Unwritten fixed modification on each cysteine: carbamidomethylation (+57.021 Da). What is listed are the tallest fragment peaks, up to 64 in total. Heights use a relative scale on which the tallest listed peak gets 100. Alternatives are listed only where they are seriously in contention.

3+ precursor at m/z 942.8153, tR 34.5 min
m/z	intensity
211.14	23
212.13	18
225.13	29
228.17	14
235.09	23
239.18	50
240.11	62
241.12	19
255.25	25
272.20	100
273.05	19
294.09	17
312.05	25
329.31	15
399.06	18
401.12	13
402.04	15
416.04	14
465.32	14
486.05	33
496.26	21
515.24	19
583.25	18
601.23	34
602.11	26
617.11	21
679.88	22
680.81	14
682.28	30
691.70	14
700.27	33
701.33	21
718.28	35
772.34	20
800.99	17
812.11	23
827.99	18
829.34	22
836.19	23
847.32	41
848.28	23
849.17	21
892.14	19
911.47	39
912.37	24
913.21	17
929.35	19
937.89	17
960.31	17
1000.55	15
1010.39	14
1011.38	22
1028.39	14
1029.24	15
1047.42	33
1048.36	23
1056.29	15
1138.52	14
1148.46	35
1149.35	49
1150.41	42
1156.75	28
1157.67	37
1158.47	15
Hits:
  AAFSHSVQTVQKPSPITSIETSEEPR (firm)
PTMs: none
Chemical formula: C122H196N34O43
Theoretical neutral mass: 2825.4196 Da
Precursor mass error: +1.6 ppm
Explained intensity: 42%
Bonds covered: 14 of 25
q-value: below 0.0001
Protein's organism: Bacillus subtilis
Order taken from the database: A1-S6, Q8-T9, K12-S14, P15-I16, T21-S22, P25-R26
Fragment matches:
y2	272.20
y3	401.12
b9(2+)	465.32
b5-H2O	496.26
b6-H2O	583.25
b6	601.23
y12(2+)	679.88
b7-H2O or b13-H2O(2+)	682.28
b7	700.27
y6	718.28
y7-H2O	829.34
y15(2+)	836.19
y7	847.32
y7 M+1	848.28
b9-H2O	911.47
b9	929.35
y8	960.31
b10	1028.39
y9	1047.42
y9 M+1	1048.36
b11-H2O	1138.52
y10	1148.46
b22(2+)	1149.35

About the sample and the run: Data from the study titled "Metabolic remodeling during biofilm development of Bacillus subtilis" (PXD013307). Sample species: Bacillus subtilis subsp. subtilis NCIB 3610 = ATCC 6051 = DSM 10. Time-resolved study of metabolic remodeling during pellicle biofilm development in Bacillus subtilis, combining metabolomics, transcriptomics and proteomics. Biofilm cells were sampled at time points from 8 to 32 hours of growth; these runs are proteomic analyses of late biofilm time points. Digestion enzyme: trypsin. Note that fragmentation was by HCD. Expect fragment mass errors of up to 0.5 m/z.